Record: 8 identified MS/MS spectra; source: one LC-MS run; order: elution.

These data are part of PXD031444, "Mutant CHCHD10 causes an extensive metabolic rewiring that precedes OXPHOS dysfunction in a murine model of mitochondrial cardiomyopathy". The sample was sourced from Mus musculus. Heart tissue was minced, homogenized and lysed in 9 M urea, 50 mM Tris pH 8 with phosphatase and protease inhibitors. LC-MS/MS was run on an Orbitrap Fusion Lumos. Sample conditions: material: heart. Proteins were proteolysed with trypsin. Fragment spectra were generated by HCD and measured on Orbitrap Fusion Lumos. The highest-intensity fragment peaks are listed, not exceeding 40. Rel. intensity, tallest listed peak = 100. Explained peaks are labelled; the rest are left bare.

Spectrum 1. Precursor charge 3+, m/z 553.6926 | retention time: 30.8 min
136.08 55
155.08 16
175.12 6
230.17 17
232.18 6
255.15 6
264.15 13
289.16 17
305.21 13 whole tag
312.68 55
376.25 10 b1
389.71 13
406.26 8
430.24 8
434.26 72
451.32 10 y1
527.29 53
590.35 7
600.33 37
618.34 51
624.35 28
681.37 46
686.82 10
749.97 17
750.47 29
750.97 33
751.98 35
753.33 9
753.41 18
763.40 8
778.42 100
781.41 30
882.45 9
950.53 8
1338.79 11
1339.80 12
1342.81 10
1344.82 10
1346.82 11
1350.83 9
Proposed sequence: (+304.21)-ALSEAK(+304.21)K(+304.21) (good)
Mods: a TMTpro tag on the N-terminus, a TMTpro tag on K6 and a TMTpro tag on K7

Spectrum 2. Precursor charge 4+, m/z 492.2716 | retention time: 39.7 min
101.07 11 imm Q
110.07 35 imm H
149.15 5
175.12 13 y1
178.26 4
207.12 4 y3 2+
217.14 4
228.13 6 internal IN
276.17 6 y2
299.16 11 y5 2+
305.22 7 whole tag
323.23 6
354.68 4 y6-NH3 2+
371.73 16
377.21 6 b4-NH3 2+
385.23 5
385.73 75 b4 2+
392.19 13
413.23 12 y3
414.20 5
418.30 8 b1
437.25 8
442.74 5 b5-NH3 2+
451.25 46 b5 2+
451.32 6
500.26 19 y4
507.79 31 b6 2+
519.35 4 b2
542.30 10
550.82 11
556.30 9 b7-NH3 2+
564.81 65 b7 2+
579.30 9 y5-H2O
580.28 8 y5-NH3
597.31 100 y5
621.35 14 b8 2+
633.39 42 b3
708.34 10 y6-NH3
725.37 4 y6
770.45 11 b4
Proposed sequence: (+304.21)-LTNHMINLQPSHTR (firm)
Mods: a TMTpro tag on the N-terminus

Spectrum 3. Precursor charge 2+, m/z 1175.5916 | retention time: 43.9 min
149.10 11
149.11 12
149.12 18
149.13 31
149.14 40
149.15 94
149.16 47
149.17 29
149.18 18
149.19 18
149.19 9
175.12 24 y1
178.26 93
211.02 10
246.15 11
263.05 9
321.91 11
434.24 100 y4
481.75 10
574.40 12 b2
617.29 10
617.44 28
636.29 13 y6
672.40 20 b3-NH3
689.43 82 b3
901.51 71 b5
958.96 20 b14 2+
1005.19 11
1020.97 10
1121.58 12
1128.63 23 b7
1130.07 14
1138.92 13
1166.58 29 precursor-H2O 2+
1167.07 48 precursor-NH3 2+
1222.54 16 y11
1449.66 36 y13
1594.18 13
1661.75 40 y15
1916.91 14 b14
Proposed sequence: (+304.21)-LRDPDINPC(+57.02)LSESDASTR (good)
Mods: a TMTpro tag on the N-terminus and carbamidomethylation on C9

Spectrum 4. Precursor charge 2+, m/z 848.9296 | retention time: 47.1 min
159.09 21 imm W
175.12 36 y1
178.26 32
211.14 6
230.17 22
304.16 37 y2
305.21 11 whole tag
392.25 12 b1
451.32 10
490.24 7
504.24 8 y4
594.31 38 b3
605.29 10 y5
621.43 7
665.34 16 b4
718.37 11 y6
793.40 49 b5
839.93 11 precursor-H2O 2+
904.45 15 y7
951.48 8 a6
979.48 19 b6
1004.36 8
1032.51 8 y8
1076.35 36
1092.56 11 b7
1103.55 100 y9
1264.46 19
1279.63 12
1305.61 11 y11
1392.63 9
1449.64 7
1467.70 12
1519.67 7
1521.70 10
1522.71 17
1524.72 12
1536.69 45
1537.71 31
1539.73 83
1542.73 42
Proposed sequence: (+304.21)-SSDAQWLTAEER (firm)
Mods: a TMTpro tag on the N-terminus

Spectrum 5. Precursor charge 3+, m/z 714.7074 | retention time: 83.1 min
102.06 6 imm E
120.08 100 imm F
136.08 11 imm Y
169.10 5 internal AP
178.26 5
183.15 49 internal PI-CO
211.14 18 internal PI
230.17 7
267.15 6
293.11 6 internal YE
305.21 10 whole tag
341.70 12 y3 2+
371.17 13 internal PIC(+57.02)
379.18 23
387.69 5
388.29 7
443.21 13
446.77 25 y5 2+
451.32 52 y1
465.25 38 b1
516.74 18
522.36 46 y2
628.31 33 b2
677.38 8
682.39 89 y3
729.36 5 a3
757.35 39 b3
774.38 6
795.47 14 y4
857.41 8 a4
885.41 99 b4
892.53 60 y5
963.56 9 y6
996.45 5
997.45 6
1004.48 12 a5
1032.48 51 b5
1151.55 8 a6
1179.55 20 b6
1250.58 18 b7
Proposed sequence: (+304.21)-C(+57.02)YEQFFAPIC(+57.02)AK(+304.21) (firm)
Mods: a TMTpro tag on the N-terminus, carbamidomethylation on C1, carbamidomethylation on C10 and a TMTpro tag on K12

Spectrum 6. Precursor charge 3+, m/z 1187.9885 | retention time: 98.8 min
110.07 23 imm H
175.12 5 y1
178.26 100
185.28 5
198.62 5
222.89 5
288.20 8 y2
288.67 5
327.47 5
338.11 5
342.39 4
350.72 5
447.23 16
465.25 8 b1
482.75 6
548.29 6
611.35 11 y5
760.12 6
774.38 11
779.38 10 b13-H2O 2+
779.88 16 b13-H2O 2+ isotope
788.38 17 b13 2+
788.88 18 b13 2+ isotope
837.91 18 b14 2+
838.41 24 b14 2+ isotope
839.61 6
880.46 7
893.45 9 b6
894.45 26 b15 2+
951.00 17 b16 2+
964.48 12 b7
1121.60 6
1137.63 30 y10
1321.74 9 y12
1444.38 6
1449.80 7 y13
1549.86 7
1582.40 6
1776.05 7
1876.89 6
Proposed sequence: (+304.21)-C(+57.02)AATNAAGTTQSHVLLLVQALPQISTPPEIR (good)
Mods: a TMTpro tag on the N-terminus and carbamidomethylation on C1

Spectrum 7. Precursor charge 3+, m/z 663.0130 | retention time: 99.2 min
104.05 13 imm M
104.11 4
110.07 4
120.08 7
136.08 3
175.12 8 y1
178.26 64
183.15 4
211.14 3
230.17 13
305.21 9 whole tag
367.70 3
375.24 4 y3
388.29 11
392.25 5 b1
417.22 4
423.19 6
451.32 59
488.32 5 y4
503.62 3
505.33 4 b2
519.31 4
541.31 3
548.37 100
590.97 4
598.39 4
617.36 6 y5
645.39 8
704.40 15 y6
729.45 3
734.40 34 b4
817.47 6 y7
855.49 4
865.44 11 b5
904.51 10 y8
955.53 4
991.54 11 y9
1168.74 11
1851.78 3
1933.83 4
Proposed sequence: (+304.21)-SINDMMSSLSELTVR (firm)
Mods: a TMTpro tag on the N-terminus

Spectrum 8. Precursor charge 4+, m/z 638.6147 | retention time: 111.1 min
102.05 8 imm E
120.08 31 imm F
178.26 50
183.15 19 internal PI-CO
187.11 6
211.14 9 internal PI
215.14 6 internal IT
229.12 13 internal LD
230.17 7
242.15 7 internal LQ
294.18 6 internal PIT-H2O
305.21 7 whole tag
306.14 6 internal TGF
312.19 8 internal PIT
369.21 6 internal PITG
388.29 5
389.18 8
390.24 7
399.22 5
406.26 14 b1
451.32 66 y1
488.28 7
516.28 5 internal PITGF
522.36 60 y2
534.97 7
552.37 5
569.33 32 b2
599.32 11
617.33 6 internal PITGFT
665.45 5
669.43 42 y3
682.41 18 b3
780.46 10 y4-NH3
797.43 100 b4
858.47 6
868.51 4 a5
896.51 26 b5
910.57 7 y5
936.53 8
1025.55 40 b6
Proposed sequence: (+304.21)-TYLDVEPITGFTLQFAK(+304.21) (firm)
Mods: a TMTpro tag on the N-terminus and a TMTpro tag on K17